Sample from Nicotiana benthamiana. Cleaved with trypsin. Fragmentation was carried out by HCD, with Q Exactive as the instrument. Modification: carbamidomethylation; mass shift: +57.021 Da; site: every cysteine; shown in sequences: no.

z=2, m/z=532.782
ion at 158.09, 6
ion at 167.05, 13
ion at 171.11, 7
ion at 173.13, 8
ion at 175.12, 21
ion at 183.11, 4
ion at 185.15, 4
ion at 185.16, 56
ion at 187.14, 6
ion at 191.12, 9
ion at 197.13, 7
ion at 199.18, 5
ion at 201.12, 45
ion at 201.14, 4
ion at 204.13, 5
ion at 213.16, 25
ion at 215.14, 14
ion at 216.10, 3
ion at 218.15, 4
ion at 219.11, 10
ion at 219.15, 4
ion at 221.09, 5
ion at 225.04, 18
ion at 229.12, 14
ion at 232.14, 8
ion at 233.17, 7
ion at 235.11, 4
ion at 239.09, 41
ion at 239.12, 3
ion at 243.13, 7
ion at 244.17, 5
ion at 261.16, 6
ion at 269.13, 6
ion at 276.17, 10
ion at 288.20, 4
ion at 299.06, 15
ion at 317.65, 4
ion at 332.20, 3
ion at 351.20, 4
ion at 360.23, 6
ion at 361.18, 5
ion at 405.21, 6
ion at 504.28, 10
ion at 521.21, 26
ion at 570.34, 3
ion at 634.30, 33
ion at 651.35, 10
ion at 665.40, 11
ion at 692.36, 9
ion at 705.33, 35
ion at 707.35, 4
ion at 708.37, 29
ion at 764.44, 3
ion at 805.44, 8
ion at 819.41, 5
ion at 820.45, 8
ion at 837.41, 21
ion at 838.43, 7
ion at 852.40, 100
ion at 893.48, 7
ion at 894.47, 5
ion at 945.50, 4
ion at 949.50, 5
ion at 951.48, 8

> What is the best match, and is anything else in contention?
LVFAICEGR (prob. 0.99)

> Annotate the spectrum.
852.40  y7
185.16  a2
705.33  y6
634.30  y5
521.21  y4
213.16  b2
175.12  y1
219.11  internal-FA
191.12  internal-FA-CO
951.48  y8
232.14  y2
360.23  b3
158.09  y1-NH3
361.18  y3
317.65  y5++
332.20  internal-FAI

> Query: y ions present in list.
y1, y2, y3, y4, y5, y6, y7 and y8.

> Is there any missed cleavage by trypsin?
No missed cleavages.